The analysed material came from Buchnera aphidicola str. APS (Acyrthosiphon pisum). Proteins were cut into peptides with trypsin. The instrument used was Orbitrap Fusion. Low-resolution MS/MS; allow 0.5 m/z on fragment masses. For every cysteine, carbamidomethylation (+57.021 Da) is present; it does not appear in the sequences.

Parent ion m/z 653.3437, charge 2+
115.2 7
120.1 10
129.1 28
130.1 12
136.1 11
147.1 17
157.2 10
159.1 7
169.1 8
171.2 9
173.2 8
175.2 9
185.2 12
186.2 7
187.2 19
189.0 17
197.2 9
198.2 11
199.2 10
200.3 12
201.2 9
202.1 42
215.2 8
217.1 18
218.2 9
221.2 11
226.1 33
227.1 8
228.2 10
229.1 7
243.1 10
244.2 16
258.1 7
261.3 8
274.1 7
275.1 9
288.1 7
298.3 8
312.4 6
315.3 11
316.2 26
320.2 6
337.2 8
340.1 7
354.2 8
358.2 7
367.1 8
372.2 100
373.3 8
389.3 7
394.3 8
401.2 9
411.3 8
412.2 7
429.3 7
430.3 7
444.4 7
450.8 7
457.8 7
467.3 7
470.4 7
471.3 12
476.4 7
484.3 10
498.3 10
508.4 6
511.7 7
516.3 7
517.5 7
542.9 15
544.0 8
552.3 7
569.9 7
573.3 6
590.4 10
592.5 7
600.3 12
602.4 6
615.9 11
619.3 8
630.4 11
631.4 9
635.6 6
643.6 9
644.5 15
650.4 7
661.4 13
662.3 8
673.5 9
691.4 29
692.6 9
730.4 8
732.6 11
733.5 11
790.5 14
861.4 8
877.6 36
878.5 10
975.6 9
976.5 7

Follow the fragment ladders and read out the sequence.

The precursor sits at m/z 653.3437 with charge 2+, so the neutral mass is 1304.673 Da.

The y series is read from the C-terminus and starts from water plus a proton (19.018):
y1 147.1: +128.1 = K/Q
y2 275.1: +128.0 = K/Q
y3 372.2: +97.1 = P
y4 471.3: +99.1 = V
y6 691.4: +220.1 = a gap that may be G + Y (this step gives no order)
y7 790.5: +99.1 = V
y8 877.6: +87.1 = S
What remains between the final y ion and the whole peptide (MH+)? 428.1 = a stretch that the mass alone does not identify

Reading from the N-terminal end, the b series starts at a proton (1.007):
b2 202.1: +201.1 = a gap that may be N + S (this step gives no order)
b3 316.2: +114.1 = N
b4 429.3: +113.1 = L/I
b5 516.3: +87.0 = S

The steps fix {201.1}NLSV{220.1}VP(K/Q)(K/Q), where a mass stands for residues that they leave open. L stands for leucine or isoleucine, which have the same mass.

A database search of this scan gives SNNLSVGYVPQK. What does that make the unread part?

The gap of 201.1 is SN, calculated 201.075.
The gap of 220.1 is GY, calculated 220.085.
Whole peptide: calculated 1304.672 Da, measured 1304.673.

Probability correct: 0.99
Identified fragments: 136.1 imm. Y; 147.1 y1+; 185.2 b2-NH3+; 202.1 b2+; 258.1 y2-NH3+; 275.1 y2+; 288.1 a3+; 298.3 b3-H2O+; 316.2 b3+; 354.2 y3-H2O+; 372.2 y3+; 373.3 y3+ 13C; 401.2 a4+; 429.3 b4+; 471.3 y4+; 498.3 b5-H2O+; 516.3 b5+; 644.5 parent-H2O++; 691.4 y6+; 692.6 y6+ 13C; 790.5 y7+; 877.6 y8+; 878.5 y8+ 13C